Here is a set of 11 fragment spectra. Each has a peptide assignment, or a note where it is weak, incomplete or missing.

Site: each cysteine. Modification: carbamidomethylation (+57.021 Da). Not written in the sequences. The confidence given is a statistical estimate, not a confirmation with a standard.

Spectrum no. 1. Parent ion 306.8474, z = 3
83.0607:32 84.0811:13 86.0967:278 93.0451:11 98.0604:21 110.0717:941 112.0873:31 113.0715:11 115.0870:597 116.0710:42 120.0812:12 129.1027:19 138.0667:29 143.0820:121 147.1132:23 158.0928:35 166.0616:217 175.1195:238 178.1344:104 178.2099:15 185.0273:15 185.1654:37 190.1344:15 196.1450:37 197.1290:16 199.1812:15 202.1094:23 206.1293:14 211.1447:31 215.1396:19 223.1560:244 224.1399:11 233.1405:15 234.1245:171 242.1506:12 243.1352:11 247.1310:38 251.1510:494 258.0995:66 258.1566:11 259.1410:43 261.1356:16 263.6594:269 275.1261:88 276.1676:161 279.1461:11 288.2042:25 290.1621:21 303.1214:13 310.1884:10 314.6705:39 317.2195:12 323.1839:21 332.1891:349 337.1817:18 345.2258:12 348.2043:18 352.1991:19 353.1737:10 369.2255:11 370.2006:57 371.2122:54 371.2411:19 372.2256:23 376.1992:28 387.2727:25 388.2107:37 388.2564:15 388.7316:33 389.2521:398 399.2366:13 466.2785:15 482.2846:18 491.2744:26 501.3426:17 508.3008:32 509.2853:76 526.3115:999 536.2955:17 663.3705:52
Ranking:
#1 [Acetyl]-VLHHLTR as its M+1 isotope	probable, 90%
Fragment ions:
y4 526.3115
immonium H 110.0717
internal LH 251.1510
y3 389.2521
y5^2 332.1891
immonium L/I 86.0967
y4^2 263.6594
internal LH-CO 223.1560
y1 175.1195
y2 276.1676
internal HH 275.1261
y4-NH3 509.2853
y5 663.3705
y2-NH3 259.1410
internal HH-CO 247.1310
internal LHH 388.2107
y1-NH3 158.0928
y6^2 388.7316
y4-H2O 508.3008
immonium R-NH3 112.0873
y5-H2O^2 323.1839
internal HLT 352.1991
internal LT 215.1396
y3-H2O 371.2411
internal LT-H2O 197.1290
y2-H2O 258.1566

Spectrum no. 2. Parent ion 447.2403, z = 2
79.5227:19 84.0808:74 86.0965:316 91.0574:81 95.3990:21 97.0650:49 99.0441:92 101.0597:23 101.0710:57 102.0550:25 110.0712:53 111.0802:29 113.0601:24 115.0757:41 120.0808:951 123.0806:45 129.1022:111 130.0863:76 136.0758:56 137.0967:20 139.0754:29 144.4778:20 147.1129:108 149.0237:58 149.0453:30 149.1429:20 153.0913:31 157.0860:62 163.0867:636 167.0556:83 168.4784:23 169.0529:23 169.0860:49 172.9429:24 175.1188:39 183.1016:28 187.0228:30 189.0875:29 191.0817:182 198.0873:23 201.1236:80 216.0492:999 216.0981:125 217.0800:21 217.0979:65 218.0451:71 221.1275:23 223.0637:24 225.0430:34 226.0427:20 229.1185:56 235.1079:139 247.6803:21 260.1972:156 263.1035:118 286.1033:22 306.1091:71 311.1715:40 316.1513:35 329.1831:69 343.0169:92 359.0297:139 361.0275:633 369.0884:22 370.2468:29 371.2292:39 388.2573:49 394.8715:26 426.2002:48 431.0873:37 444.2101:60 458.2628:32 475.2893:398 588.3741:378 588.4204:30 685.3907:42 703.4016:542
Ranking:
#1 [Acetyl]-FDLSQLK as its M+1 isotope	probable, 90%
Fragment ions:
immonium F 120.0808
y6 703.4016
y4 475.2893
y5 588.3741
immonium L/I 86.0965
y2 260.1972
y1-H2O 129.1022
y1 147.1129
y1-NH3 130.0863
immonium K-NH3 84.0808
internal LSQ 329.1831
internal DLSQ 444.2101
immonium Q 101.0710
y3 388.2573
y6-H2O 685.3907
internal LSQ-H2O 311.1715
y3-NH3 371.2292
internal DLS 316.1513
y4-NH3 458.2628
y3-H2O 370.2468

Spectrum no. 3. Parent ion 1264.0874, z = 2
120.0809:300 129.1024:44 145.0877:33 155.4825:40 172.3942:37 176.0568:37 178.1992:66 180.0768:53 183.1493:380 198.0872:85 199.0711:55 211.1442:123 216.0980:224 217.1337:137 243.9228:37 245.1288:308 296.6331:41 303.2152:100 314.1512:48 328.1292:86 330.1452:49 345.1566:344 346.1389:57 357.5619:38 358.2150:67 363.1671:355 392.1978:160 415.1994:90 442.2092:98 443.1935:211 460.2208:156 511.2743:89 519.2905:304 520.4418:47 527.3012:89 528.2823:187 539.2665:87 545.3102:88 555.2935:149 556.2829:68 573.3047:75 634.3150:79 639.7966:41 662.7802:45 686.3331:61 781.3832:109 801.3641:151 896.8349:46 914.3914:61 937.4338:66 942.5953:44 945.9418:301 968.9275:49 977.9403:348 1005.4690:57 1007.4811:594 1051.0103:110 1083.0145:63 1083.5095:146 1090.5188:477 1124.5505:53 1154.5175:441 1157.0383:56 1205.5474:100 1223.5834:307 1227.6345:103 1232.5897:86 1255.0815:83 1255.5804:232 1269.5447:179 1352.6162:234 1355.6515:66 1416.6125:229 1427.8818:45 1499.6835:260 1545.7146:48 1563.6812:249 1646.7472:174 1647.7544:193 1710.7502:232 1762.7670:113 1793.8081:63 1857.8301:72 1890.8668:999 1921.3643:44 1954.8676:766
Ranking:
#1 QSFPIPFFFFDM[Oxidation]PEFDSERK	secure, 99%
Fragment ions:
y15-CH4SO 1890.8668
y15 1954.8676
y8 1007.4811
y9-CH4SO 1090.5188
y9 1154.5175
internal PI-CO 183.1493
b3 363.1671
y15^2 977.9403
b3-H2O 345.1566
internal FP 245.1288
y4 519.2905
y15-CH4SO^2 945.9418
immonium F 120.0809
y12-CH4SO 1499.6835
y12 1563.6812
y11-CH4SO 1352.6162
y13 1710.7502
precursor-NH3^2 1255.5804
y11 1416.6125
b2 216.0980
b4-NH3 443.1935
y13-CH4SO iso1 1647.7544
y10 1269.5447
y13-CH4SO 1646.7472
internal PFF 392.1978
b4 460.2208
internal PFFFFD 801.3641
b5-H2O 555.2935
y17^2 iso1 1083.5095
internal FP-CO 217.1337
internal PI 211.1442
y17-CH4SO^2 1051.0103
y6 781.3832
y2 303.2152
y10-CH4SO 1205.5474
b4-H2O 442.2092
a5 545.3102
internal PFFF 539.2665
b2-H2O 198.0872
precursor-H2O^2 1255.0815
y5 634.3150
b5 573.3047
y14 1857.8301
b5-NH3 556.2829
internal FPI 358.2150
b11-H2O 1355.6515
y14-CH4SO 1793.8081
y17^2 1083.0145
internal PFFFF 686.3331
b3-NH3 346.1389
b2-NH3 199.0711
y15-H2O^2 968.9275
y1-H2O 129.1024

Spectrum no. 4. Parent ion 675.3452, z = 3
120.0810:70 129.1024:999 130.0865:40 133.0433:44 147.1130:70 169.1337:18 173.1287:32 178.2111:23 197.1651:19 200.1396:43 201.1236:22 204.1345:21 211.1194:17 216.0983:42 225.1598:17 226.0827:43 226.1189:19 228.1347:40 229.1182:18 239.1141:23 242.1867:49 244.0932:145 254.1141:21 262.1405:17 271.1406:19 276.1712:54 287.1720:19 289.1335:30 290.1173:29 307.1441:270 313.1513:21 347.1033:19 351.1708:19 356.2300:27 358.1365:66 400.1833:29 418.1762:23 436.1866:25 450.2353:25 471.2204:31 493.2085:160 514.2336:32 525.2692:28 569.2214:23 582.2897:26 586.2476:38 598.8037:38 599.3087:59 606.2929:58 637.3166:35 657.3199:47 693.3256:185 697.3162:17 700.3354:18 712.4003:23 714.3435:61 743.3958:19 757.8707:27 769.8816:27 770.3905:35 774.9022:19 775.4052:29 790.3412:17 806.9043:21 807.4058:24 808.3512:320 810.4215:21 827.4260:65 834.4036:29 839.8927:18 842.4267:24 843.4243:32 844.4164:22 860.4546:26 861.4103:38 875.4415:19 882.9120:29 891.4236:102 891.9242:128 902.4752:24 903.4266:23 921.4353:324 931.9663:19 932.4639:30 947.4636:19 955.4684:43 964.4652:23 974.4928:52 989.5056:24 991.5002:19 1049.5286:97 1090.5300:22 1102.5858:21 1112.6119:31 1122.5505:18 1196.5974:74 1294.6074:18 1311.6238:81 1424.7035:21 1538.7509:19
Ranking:
#1 IKNENLDFKIDSLGECK as its M+1 isotope	secure, 99%
Fragment ions:
y1-H2O 129.1024
y8 921.4353
y7 808.3512
y2 307.1441
y6 693.3256
y4 493.2085
internal NE 244.0932
y15^2 iso1 891.9242
y15^2 891.4236
y9 1049.5286
y11 1311.6238
y10 1196.5974
y1 147.1130
immonium F 120.0810
internal NEN 358.1365
b7 827.4260
y10^2 iso1 599.3087
y5 606.2929
internal FK 276.1712
b8 974.4928
b2 242.1867
immonium C(cam) 133.0433
internal NE-H2O 226.0827
y16^2 955.4684
internal NL-CO 200.1396
internal NE-CO 216.0983
y1-NH3 130.0865
internal NL 228.1347
y10^2 598.8037
y13^2 iso1 770.3905
y16^3 637.3166
internal SL-CO 173.1287
internal NENL 471.2204
y2-H2O 289.1335
y2-NH3 290.1173
y15-NH3^2 882.9120
y14^2 834.4036
y9^2 525.2692
b3 356.2300
y13^2 769.8816
b5-NH3 582.2897
y3 436.1866
y3-H2O 418.1762
b6 712.4003
y8-H2O 903.4266
internal SL 201.1236
b9 1102.5858
y12 1424.7035
y13 1538.7509
internal GEC 347.1033
internal LD 229.1182
y11-NH3 1294.6074
y7-H2O 790.3412
b2-NH3 225.1598

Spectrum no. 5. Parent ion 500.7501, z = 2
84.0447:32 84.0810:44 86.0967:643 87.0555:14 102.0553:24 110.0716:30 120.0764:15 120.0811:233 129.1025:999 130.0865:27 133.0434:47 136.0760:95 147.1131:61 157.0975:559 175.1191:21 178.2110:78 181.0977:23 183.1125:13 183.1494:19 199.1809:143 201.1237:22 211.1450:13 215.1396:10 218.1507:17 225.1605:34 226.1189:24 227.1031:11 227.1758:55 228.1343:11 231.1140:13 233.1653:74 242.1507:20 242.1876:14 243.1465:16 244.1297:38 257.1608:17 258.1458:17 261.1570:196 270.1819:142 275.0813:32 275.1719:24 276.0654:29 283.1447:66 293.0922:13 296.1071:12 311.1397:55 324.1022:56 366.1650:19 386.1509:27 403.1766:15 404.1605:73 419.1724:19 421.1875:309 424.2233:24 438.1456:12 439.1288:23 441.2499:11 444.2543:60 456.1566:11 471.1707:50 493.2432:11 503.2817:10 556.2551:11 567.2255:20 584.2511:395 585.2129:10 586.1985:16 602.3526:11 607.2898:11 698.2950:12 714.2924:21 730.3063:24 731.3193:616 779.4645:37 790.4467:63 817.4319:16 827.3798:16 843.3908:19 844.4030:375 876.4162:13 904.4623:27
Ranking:
#1 [Acetyl]-ILFYCNK as its M+1 isotope	probable, 90%
Fragment ions:
y1-H2O 129.1025
immonium L/I 86.0967
y5 731.3193
y4 584.2511
y6 844.4030
y3 421.1875
immonium F 120.0811
y2 261.1570
immonium Y 136.0760
y3-NH3 404.1605
internal FY-CO 283.1447
y1 147.1131
internal YC 324.1022
internal FY 311.1397
internal FYC 471.1707
immonium C(cam) 133.0434
immonium K-NH3 84.0810
y2-NH3 244.1297
internal CN 275.0813
y1-NH3 130.0865
internal LFY 424.2233
y5-NH3 714.2924
y4-NH3 567.2255
y5^2 366.1650
y2-H2O 243.1465
y6-NH3 827.3798
y3-H2O 403.1766
immonium N 87.0555
internal YCN 438.1456
internal YC-CO 296.1071
internal FYCN 585.2129

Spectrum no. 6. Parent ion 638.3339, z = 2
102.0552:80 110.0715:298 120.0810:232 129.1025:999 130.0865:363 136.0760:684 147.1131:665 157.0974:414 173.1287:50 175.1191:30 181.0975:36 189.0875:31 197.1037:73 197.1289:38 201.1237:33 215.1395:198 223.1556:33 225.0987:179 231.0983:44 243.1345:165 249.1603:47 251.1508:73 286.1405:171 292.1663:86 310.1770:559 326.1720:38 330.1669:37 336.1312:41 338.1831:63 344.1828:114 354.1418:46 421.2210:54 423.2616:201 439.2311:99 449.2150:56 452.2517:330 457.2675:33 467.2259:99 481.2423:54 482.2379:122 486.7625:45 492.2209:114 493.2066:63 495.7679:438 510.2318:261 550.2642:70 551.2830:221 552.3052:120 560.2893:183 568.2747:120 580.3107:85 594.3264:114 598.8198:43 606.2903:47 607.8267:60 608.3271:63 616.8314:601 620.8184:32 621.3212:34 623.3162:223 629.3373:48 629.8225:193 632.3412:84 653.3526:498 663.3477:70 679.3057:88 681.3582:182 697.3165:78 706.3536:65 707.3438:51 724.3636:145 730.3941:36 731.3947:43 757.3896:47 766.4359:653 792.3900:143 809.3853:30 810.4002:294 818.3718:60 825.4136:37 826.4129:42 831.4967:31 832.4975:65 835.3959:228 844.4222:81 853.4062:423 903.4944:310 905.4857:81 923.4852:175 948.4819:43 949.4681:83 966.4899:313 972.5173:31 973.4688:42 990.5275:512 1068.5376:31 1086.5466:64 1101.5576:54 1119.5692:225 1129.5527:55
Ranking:
#1 [Acetyl]-LESHLTELYK as its M+1 isotope	secure, 99%
Fragment ions:
y1-H2O 129.1025
immonium Y 136.0760
y1 147.1131
y6 766.4359
y2 310.1770
y8 990.5275
y5 653.3526
y8^2 495.7679
y1-NH3 130.0865
y7^2 452.2517
y7 903.4944
immonium H 110.0715
y9 1119.5692
y9-H2O^2 551.2830
y3 423.2616
internal LT 215.1395
y9^2 560.2893
internal SH 225.0987
internal EL 243.1345
y4 552.3052
a3 344.1828
internal ESHL 467.2259
internal SHLT 439.2311
y2-H2O 292.1663
immonium E 102.0552
internal SH-CO 197.1037
internal HL 251.1508
internal SHL 338.1831
internal HLTE 481.2423
y9-H2O 1101.5576
internal ESH 354.1418
y8-H2O^2 486.7625
internal TE 231.0983
internal ESH-H2O 336.1312
internal LT-H2O 197.1289
internal LTEL 457.2675
internal HL-CO 223.1556
y8-H2O 972.5173

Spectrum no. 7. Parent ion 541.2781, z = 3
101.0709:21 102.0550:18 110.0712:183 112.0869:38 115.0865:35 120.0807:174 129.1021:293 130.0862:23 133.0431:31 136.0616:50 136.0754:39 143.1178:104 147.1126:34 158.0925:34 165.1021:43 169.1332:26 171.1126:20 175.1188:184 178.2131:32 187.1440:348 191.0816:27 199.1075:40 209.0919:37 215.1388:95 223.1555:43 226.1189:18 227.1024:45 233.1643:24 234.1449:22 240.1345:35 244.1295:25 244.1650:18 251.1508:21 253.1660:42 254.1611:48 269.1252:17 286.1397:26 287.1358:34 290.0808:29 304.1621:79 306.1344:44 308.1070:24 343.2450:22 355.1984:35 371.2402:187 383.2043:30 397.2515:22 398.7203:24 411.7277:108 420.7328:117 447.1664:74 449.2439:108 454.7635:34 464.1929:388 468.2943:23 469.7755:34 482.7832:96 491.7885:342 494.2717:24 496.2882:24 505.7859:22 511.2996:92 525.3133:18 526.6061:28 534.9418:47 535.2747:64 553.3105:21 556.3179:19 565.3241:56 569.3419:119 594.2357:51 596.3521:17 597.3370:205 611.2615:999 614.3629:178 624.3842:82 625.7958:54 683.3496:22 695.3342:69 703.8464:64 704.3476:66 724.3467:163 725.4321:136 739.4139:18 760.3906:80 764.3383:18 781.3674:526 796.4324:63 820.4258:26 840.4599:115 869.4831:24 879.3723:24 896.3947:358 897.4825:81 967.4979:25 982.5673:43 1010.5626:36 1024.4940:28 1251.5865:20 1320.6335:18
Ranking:
#1 TLRPEKDGLFCER as its M+1 isotope	secure, 99%
Fragment ions:
y4 611.2615
y6 781.3674
y3 464.1929
y7 896.3947
a2 187.1440
b5 597.3370
b3 371.2402
y1 175.1188
immonium F 120.0807
y5 724.3467
b6 725.4321
a5 569.3419
b7^2 420.7328
b7 840.4599
b8^2 449.2439
b7-H2O^2 411.7277
internal GL-CO 143.1178
b2 215.1388
internal RPEK 511.2996
b8 897.4825
y12^2 760.3906
y2 304.1621
y3-NH3 447.1664
y11-NH3^2 695.3342
y11^2 iso1 704.3476
y11^2 703.8464
precursor-NH3^3 535.2747
y10^2 625.7958
y4-NH3 594.2357
internal RP 254.1611
precursor-H2O^3 534.9418
internal PE 227.1024
y4^2 306.1344
a9 982.5673
internal PE-CO 199.1075
immonium R-NH3 112.0869
internal PE-H2O 209.0919
b9 1010.5626
internal PEK 355.1984
y1-NH3 158.0925
y2-NH3 287.1358
immonium C(cam) 133.0431
internal RPE 383.2043
internal CE 290.0808
y8 1024.4940
internal DGL 286.1397
internal KD 244.1295
a8 869.4831
internal FC 308.1070
y7-NH3 879.3723
internal LRPE 496.2882
b4 468.2943
b9^2 505.7859
a3 343.2450
internal GL 171.1126
y6-NH3 764.3383
immonium E 102.0550

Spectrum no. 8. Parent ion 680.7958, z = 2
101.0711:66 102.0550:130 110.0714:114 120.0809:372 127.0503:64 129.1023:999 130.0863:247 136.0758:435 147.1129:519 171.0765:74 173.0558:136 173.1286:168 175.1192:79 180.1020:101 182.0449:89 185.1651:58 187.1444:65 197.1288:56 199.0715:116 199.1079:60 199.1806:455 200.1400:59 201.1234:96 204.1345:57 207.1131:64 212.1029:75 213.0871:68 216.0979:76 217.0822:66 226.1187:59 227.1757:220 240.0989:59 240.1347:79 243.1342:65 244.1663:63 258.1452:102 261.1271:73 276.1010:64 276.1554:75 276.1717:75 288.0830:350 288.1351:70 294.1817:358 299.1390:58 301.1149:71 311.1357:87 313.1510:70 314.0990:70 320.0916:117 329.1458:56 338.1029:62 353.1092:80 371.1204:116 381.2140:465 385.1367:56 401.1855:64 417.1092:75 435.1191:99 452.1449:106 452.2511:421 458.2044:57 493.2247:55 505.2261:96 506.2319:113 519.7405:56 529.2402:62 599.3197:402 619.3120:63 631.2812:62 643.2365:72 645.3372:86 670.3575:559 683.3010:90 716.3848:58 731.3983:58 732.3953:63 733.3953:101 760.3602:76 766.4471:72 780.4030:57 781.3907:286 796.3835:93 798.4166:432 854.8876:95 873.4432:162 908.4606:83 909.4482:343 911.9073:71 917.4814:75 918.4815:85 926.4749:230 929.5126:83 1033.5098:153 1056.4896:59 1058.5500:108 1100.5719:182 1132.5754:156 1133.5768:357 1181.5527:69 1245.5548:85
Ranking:
#1 N[Deamidated]GDM[Oxidation]QQAFASFK	secure, 99%
Fragment ions:
y1-H2O 129.1023
y6 670.3575
y1 147.1129
y3 381.2140
y7 798.4166
y4 452.2511
y5 599.3197
immonium F 120.0809
y2 294.1817
b3 288.0830
y8-NH3 909.4482
y7-NH3 781.3907
y1-NH3 130.0863
y8 926.4749
b2 173.0558
internal GDM[Oxidation] 320.0916
b4-CH4SO 371.1204
b4 435.1191
y11 1245.5548
y8-H2O 908.4606
b4-H2O 417.1092
y2-H2O 276.1717
y11-CH4SO 1181.5527
immonium Q 101.0711
y9-NH3 1056.4896
y7-H2O 780.4030

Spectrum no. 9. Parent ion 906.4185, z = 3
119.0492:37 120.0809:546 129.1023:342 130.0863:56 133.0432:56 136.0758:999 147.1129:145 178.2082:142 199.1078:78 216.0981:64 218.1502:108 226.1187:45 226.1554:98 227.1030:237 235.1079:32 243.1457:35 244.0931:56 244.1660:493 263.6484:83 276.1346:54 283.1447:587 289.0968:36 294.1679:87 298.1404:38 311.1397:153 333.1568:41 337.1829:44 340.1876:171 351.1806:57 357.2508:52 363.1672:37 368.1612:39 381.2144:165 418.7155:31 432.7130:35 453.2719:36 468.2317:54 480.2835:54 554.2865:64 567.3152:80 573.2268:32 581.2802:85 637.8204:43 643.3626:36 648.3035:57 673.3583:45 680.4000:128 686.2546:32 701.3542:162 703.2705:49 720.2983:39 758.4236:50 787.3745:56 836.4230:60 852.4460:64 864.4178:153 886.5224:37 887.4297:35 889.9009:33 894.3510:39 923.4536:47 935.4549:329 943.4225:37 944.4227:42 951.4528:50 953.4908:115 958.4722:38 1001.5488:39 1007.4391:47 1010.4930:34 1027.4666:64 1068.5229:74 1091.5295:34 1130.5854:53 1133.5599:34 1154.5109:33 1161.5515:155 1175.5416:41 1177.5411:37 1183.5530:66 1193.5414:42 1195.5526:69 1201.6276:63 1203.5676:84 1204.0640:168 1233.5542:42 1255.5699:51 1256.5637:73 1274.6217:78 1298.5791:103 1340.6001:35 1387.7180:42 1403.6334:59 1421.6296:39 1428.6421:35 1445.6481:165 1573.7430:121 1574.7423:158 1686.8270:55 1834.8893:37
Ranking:
#1 YFGSNEN[Deamidated]AFIKFDDDTGDLSVYAK	uncertain, 55%
#2 YFGSNENAFIKFDDDTGDLSVYAK as its M+1 isotope	outside chance, 25%
#3 YFGSN[Deamidated]ENAFIKFDDDTGDLSVYAK	outside chance, 10%
Fragment ions under the best match:
immonium Y 136.0758
a2 283.1447
immonium F 120.0809
y1-H2O 129.1023
y22^2 1204.0640
y3 381.2144
y13 1445.6481
y14 iso1 1574.7423
b2 311.1397
y1 147.1129
y6 680.4000
y14 1573.7430
y9 953.4908
y2 218.1502
y12 1298.5791
y5 567.3152
y10 1068.5229
b11-NH3 iso1 1256.5637
y11 1183.5530
y8 852.4460
internal NE-CO 216.0981
y1-NH3 130.0863
y14^2 787.3745
internal NE 244.0931
y15 1686.8270
y4 480.2835
b11-NH3 1255.5699
y21^2 1175.5416
b3 368.1612
y18^2 1010.4930
internal YA 235.1079

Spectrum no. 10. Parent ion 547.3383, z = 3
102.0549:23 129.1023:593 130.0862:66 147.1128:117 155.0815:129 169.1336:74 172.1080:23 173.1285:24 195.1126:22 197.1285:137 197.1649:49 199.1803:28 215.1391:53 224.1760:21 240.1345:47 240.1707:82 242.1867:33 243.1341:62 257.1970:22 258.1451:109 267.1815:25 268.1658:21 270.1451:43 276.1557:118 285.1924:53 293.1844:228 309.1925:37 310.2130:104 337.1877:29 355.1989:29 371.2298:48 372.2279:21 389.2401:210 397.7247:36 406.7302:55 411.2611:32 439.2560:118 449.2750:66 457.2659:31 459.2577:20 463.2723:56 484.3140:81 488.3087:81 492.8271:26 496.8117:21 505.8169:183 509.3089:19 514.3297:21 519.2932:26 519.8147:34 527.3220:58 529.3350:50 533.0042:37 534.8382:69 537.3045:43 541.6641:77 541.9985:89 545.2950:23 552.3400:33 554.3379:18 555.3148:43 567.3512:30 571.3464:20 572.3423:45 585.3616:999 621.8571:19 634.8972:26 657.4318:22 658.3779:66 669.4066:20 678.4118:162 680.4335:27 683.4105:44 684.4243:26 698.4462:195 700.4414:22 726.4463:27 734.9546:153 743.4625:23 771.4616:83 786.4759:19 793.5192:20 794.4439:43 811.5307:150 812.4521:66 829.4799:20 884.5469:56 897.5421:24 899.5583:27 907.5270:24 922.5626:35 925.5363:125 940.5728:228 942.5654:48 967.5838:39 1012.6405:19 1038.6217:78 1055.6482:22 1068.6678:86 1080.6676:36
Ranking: not identified

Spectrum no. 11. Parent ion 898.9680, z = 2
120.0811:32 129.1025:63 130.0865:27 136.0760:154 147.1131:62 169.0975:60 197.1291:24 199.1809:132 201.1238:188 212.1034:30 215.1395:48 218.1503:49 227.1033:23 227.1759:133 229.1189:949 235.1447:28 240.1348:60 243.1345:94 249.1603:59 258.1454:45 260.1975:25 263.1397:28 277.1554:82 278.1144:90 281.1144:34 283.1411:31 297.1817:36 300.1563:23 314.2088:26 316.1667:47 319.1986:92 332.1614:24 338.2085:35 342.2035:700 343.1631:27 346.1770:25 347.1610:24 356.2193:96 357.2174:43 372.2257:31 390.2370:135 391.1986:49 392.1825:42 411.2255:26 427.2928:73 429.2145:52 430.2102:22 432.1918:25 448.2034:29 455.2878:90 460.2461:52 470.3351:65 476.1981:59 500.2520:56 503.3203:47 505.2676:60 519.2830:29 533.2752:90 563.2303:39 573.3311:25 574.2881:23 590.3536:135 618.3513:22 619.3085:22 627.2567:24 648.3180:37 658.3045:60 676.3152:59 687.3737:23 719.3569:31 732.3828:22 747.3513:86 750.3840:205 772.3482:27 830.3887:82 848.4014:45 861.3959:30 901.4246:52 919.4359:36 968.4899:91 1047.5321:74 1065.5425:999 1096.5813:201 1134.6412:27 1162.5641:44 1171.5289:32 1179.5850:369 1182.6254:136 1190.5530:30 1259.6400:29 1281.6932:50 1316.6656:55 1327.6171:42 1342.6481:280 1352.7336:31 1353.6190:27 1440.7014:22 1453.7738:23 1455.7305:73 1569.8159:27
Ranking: no reliable match

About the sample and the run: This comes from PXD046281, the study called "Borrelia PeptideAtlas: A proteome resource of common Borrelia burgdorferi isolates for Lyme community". Source organism: Borreliella burgdorferi. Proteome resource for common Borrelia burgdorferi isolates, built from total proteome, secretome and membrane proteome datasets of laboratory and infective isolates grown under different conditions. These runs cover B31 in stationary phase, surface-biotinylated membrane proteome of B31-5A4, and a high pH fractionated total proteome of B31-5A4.